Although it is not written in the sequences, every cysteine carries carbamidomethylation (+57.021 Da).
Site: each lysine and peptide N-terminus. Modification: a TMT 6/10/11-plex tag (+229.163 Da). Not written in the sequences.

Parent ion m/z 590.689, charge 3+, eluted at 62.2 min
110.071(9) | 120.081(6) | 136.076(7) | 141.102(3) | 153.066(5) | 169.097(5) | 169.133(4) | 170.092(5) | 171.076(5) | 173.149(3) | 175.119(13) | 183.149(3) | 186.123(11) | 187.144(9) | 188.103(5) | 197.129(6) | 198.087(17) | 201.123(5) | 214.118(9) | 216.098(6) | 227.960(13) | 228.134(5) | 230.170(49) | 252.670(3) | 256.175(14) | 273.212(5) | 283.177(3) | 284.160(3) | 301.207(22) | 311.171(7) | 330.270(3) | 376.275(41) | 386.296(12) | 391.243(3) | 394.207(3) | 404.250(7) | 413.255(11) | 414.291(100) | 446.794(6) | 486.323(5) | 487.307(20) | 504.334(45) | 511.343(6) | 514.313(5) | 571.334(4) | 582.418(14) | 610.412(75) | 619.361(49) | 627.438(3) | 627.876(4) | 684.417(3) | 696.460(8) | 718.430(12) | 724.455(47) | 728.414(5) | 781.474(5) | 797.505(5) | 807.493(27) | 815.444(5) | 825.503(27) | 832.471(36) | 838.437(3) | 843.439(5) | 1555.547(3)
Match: ALPVNTINVDQK
Estimated probability: 99%
Other candidates: none close
Elemental formula: C73[13C]8H138N18[15N]2O23
Intensity explained: 79%
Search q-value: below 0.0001
Source protein: ORF (ORF, Q8I7Q1)
Residues: 603-614
Species: Drosophila melanogaster
Observed mass: 1769.045 Da
Stretches of unproven order: none
Assignments:
376.275	y1
504.334	y2
252.670	y2^2
619.361	y3
718.430	y4
832.471	y5
301.207	b1
414.291	b2
511.343	b3
610.412	b4
724.455	b5
825.503	b6
486.323	y2-H2O
487.307	y2-NH3
815.444	y5-NH3
807.493	b6-H2O
273.212	a1
386.296	a2
582.418	a4
696.460	a5
797.505	a6
169.133	internal PV-CO
186.123	internal VN-CO
188.103	internal NT-CO
197.129	internal PV
198.087	internal NT-H2O
214.118	internal VN
216.098	internal NT
228.134	internal IN
311.171	internal PVN
230.170	whole tag

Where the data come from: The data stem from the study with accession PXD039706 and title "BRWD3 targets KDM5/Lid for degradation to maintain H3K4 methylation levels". The origin of the sample is Drosophila melanogaster. Recorded for this sample: material: embryos; time: 18-24 h after egg laying; extract: anti-HA immunoprecipitation; mixed conditions: BRWD3-HA IP and Oregon-R control IP, 3 replicates each. Proteolytic enzyme: trypsin. Instrument: Orbitrap Fusion; fragmentation: HCD.